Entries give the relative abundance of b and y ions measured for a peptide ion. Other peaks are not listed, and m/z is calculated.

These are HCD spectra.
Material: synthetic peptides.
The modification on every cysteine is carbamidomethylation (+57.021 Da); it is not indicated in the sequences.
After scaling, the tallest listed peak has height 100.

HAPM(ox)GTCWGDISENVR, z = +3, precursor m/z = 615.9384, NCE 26
175.119 : 8 <y1>
209.103 : 8 <b2>
227.099 : 2 <b4^2>
274.187 : 2 <y2>
302.656 : 2 <y5^2>
306.134 : 7 <b6^2>
359.198 : 5 <y6^2>
388.230 : 8 <y3>
453.191 : 10 <b4>
479.189 : 6 <b8^2>
507.700 : 3 <b9^2>
510.213 : 6 <b5>
517.273 : 20 <y4>
538.262 : 12 <y9^2>
565.213 : 3 <b10^2>
604.305 : 100 <y5>
611.261 : 17 <b6>
618.277 : 7 <y10^2>
717.389 : 32 <y6>
771.291 : 48 <b7>
832.416 : 34 <y7>
889.437 : 75 <y8>
957.371 : 6 <b8>
1014.392 : 3 <b9>
1075.517 : 19 <y9>
1129.419 : 27 <b10>
1235.547 : 7 <y10>

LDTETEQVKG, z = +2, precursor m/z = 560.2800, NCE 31
204.134 : 60 <y2>
229.118 : 98 <b2>
303.203 : 25 <y3>
330.166 : 13 <b3>
431.261 : 23 <y4>
560.304 : 42 <y5>
661.352 : 94 <y6>
790.394 : 50 <y7>
891.442 : 100 <y8>
1006.469 : 78 <y9>

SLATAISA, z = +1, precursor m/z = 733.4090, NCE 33
177.087 : 24 <y2>
201.123 : 95 <b2>
272.160 : 79 <b3>
290.171 : 14 <y3>
373.208 : 62 <b4>
444.245 : 100 <b5>
557.329 : 10 <b6>
644.361 : 5 <b7>

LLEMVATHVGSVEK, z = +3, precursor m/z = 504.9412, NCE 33
147.113 : 49 <y1>
227.175 : 100 <b2>
276.155 : 31 <y2>
356.218 : 17 <b3>
375.224 : 6 <y3>
378.206 : 31 <y7^2>
428.730 : 31 <y8^2>
462.256 : 12 <y4>
464.248 : 53 <y9^2>
487.258 : 2 <b4>
513.783 : 60 <y10^2>
519.277 : 65 <y5>
579.303 : 50 <y11^2>
618.346 : 47 <y6>
643.824 : 55 <y12^2>
700.366 : 20 <y13^2>
755.405 : 43 <y7>
856.452 : 42 <y8>
927.489 : 66 <y9>
1026.558 : 26 <y10>
1157.598 : 7 <y11>

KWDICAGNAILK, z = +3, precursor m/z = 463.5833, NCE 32
147.113 : 41 <y1>
158.094 : 3 <b2^2>
260.197 : 58 <y2>
315.182 : 8 <b2>
343.713 : 2 <y7^2>
352.165 : 5 <b5^2>
373.281 : 20 <y3>
416.195 : 2 <b7^2>
423.729 : 7 <y8^2>
430.208 : 49 <b3>
444.318 : 24 <y4>
508.735 : 4 <b9^2>
543.293 : 82 <b4>
558.361 : 21 <y5>
615.382 : 100 <y6>
686.420 : 87 <y7>
703.323 : 23 <b5>
774.360 : 3 <b6>
831.382 : 3 <b7>
846.450 : 7 <y8>
945.425 : 3 <b8>
1016.462 : 4 <b9>